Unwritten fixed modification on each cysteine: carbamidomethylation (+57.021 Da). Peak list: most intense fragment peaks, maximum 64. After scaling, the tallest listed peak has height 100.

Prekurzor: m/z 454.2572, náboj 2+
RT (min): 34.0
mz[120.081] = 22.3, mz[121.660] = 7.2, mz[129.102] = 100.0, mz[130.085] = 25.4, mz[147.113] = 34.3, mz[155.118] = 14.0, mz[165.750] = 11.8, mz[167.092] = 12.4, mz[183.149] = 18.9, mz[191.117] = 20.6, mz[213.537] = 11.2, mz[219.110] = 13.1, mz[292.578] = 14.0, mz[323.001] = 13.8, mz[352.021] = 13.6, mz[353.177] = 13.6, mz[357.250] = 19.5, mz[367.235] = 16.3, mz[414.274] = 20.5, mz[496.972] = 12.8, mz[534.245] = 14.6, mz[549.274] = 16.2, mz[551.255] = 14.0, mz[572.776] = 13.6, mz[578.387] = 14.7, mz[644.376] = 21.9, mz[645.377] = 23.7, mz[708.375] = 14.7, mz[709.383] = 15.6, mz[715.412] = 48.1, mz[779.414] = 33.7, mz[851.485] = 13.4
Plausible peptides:
- KAFM(+15.99)GPLK 99%
Modifications: oxidation on M4 | Elemental formula: C42H70N10O10S | Theoretical neutral mass: 906.4997 Da | Share of listed intensity explained: 52% | Cleavages seen: 5 of 7 | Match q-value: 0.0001 | Precursor neutral mass: 906.500 Da | Order taken from the database: F3-M4, P6-L7
Peak annotations: 120.081 is immonium F, 129.102 is y1-H2O, 130.085 is y1-NH3, 147.113 is y1, 357.250 is y3, 414.274 is y4, 644.376 is y6-CH4SO, 708.375 is y6, 715.412 is y7-CH4SO, 779.414 is y7

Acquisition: Taxon: Mus musculus. Sample details: strain: CD-1 IGS. Enzyme: trypsin. Which instrument? Orbitrap Fusion.